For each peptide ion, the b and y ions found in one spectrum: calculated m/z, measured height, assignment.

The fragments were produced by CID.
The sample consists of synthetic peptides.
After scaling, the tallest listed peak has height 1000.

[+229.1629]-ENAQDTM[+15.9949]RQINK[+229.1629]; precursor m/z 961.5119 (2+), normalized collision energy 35
moz=359.213; i=48; label=b1
moz=376.276; i=81; label=y1
moz=473.256; i=65; label=b2
moz=490.319; i=97; label=y2
moz=544.293; i=48; label=b3
moz=568.326; i=81; label=y7(2+)
moz=603.403; i=48; label=y3
moz=672.351; i=65; label=b4
moz=689.869; i=48; label=y9(2+)
moz=716.856; i=32; label=b10(2+)
moz=725.388; i=48; label=y10(2+)
moz=731.461; i=81; label=y4
moz=773.878; i=81; label=b11(2+)
moz=782.409; i=258; label=y11(2+)
moz=787.378; i=1000; label=b5
moz=887.562; i=97; label=y5
moz=888.426; i=81; label=b6
moz=1035.461; i=16; label=b7
moz=1135.646; i=387; label=y7
moz=1191.562; i=32; label=b8
moz=1250.672; i=32; label=y8
moz=1432.705; i=32; label=b10
moz=1449.768; i=16; label=y10
moz=1546.748; i=65; label=b11
moz=1563.811; i=16; label=y11

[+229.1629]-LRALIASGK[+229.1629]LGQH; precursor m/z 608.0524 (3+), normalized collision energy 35
moz=250.181; i=10; label=b2(2+)
moz=341.157; i=40; label=y3
moz=342.242; i=20; label=b4(2+)
moz=343.254; i=10; label=b1
moz=398.784; i=40; label=b5(2+)
moz=406.253; i=10; label=y5(2+)
moz=434.764; i=70; label=y6(2+)
moz=454.241; i=30; label=y4
moz=477.819; i=70; label=b7(2+)
moz=499.355; i=20; label=b2
moz=506.329; i=20; label=b8(2+)
moz=513.798; i=120; label=y8(2+)
moz=570.393; i=20; label=b3
moz=683.477; i=10; label=b4
moz=684.958; i=210; label=b9(2+)
moz=740.451; i=30; label=y12(2+)
moz=741.500; i=190; label=b10(2+)
moz=770.011; i=300; label=b11(2+)
moz=796.561; i=40; label=b5
moz=811.499; i=50; label=y5
moz=834.040; i=1000; label=b12(2+)
moz=867.598; i=30; label=b6
moz=868.520; i=40; label=y6
moz=954.630; i=10; label=b7
moz=955.552; i=30; label=y7
moz=1011.651; i=10; label=b8
moz=1026.589; i=20; label=y8

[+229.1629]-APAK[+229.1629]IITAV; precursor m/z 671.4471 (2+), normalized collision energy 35
moz=301.207; i=270; label=b1
moz=413.781; i=170; label=b4(2+)
moz=469.297; i=50; label=b3
moz=470.323; i=470; label=b5(2+)
moz=521.347; i=70; label=y8(2+)
moz=526.865; i=1000; label=b6(2+)
moz=577.389; i=700; label=b7(2+)
moz=612.908; i=900; label=b8(2+)
moz=826.555; i=20; label=b4
moz=873.597; i=30; label=y6
moz=939.639; i=30; label=b5
moz=944.634; i=10; label=y7
moz=1041.687; i=590; label=y8
moz=1052.723; i=30; label=b6

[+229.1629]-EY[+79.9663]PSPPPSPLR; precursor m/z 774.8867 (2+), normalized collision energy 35
moz=288.203; i=10; label=y2
moz=359.213; i=400; label=b1
moz=385.256; i=280; label=y3
moz=472.288; i=40; label=y4
moz=474.269; i=20; label=y9(2+)
moz=569.341; i=240; label=y5
moz=595.784; i=30; label=y10(2+)
moz=602.242; i=790; label=b2
moz=666.393; i=380; label=y6
moz=699.295; i=70; label=b3
moz=763.446; i=1000; label=y7
moz=786.327; i=270; label=b4
moz=850.478; i=70; label=y8
moz=883.380; i=110; label=b5
moz=947.531; i=920; label=y9
moz=980.433; i=140; label=b6
moz=1077.486; i=30; label=b7
moz=1164.518; i=60; label=b8
moz=1190.561; i=270; label=y10
moz=1261.570; i=10; label=b9
moz=1374.654; i=210; label=b10

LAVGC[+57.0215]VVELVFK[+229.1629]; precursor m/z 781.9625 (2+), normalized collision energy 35
moz=376.276; i=440; label=y1
moz=482.307; i=10; label=y6(2+)
moz=501.249; i=50; label=b5
moz=523.344; i=1000; label=y2
moz=531.842; i=20; label=y7(2+)
moz=600.317; i=90; label=b6
moz=611.857; i=20; label=y8(2+)
moz=622.413; i=430; label=y3
moz=640.368; i=30; label=y9(2+)
moz=689.902; i=90; label=y10(2+)
moz=699.386; i=110; label=b7
moz=725.420; i=70; label=y11(2+)
moz=735.497; i=220; label=y4
moz=828.428; i=120; label=b8
moz=864.539; i=270; label=y5
moz=941.512; i=340; label=b9
moz=963.608; i=300; label=y6
moz=1040.581; i=560; label=b10
moz=1062.676; i=110; label=y7
moz=1187.649; i=280; label=b11
moz=1222.707; i=40; label=y8
moz=1279.728; i=30; label=y9